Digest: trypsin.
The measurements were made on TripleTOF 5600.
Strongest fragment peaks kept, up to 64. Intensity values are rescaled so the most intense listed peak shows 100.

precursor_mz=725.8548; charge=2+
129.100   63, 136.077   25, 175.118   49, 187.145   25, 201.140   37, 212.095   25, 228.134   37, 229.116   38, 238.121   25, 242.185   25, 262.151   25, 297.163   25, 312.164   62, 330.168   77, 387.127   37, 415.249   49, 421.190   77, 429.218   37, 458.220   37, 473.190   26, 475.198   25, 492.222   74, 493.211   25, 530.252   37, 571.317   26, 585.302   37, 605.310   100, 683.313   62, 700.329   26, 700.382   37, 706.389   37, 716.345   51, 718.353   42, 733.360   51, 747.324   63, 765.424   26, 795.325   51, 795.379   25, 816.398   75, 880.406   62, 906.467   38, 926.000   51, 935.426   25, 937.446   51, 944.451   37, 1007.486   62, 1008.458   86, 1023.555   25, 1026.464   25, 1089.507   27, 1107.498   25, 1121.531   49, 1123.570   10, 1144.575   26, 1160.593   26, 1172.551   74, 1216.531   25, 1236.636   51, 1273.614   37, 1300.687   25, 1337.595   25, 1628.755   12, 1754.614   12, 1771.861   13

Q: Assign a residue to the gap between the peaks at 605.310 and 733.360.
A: The step is 128.050; glutamine (Q) has residue mass 128.059 and matches it.

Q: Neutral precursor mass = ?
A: Take the m/z, subtract 1.00728, multiply what remains by 2, and you get 1449.695 Da.

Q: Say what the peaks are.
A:
421.19 → y3
492.22 → y4
605.31 → y5
733.36 → y6
880.41 → y7
1008.46 → y8
1121.53 → y9
1337.60 → y11
330.17 → b3
571.32 → b5
718.35 → b6
1144.58 → b10
475.20 → y4-NH3
716.35 → y6-NH3
700.33 → b6-H2O
187.15 → a2

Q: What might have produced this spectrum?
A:
* LTDLQM[+15.9949]QLANC[+57.0215]K (prob. 98%)

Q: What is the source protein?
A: Restin homolog (LOC109057296, A0A9Q9V1G5), residues 263 to 274.

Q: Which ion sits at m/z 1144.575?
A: m/z 1144.575 represents b10, namely the first 10 residues (LTDLQMQLAN), charge 1+.